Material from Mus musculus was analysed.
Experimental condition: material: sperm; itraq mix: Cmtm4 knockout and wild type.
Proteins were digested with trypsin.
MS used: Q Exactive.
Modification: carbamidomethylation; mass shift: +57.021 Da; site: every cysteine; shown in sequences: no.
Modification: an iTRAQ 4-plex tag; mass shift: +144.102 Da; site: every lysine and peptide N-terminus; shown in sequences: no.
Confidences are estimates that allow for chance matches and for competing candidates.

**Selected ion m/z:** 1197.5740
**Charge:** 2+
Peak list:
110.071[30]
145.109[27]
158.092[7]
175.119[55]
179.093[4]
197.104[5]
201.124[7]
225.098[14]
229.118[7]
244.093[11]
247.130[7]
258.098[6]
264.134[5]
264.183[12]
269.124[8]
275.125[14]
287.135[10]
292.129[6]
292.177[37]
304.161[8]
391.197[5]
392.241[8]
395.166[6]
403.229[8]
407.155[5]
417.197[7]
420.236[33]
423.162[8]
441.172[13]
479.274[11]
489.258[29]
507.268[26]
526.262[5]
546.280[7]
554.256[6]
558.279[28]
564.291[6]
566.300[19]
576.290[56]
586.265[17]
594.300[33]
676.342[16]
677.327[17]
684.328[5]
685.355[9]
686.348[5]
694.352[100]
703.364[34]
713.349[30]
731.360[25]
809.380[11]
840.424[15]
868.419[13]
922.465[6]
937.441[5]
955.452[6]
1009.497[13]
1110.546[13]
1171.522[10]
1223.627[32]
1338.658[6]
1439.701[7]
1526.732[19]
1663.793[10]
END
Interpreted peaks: imm(H) at 110.071, intact tag at 145.109, y_1-NH3+ at 158.092, y_1+ at 175.119, int. SH-CO at 197.104, int. SL at 201.124, int. SH at 225.098, int. DI at 229.118, int. DQ at 244.093, int. HH-CO at 247.130, int. QY-CO at 264.134, a_1+ at 264.183, int. HH at 275.125, y_2-NH3+ at 287.135, int. QY at 292.129, b_1+ at 292.177, y_2+ at 304.161, int. QYV at 391.197, a_2+ at 392.241, y_3+ at 403.229, int. DQY at 407.155, int. STDI at 417.197, b_2+ at 420.236, int. HSTD at 441.172, a_3+ at 479.274, b_3-H2O+ at 489.258, b_3+ at 507.268, b_4-H2O+ at 576.290, b_9++ at 586.265, b_4+ at 594.300, y_5-H2O+ at 676.342, y_5-NH3+ at 677.327, b_11-H2O++ at 684.328, y_5+ at 694.352, a_5+ at 703.364, b_5-H2O+ at 713.349, b_5+ at 731.360, y_6+ at 809.380, a_6+ at 840.424, b_6+ at 868.419, y_7+ at 922.465, b_7-H2O+ at 937.441, b_7+ at 955.452, y_8+ at 1009.497, y_9+ at 1110.546, b_9+ at 1171.522, y_10+ at 1223.627, y_11+ at 1338.658, y_12+ at 1439.701, y_13+ at 1526.732, y_14+ at 1663.793
First choice: FQSSHHSTDITSLDQYVER
Posterior probability: 0.99
Mods: only the fixed ones; Chemical formula: C100[13C]3H156N29[15N]O36; Calculated monoisotopic mass: 2393.1370 Da; Precursor error: -1.5 ppm; Matched intensity: 88%; Backbone bonds with an ion: 17 of 18; Protein match: Endoplasmin (Hsp90b1, P08113); Residues the ladder does not order: Q15-Y16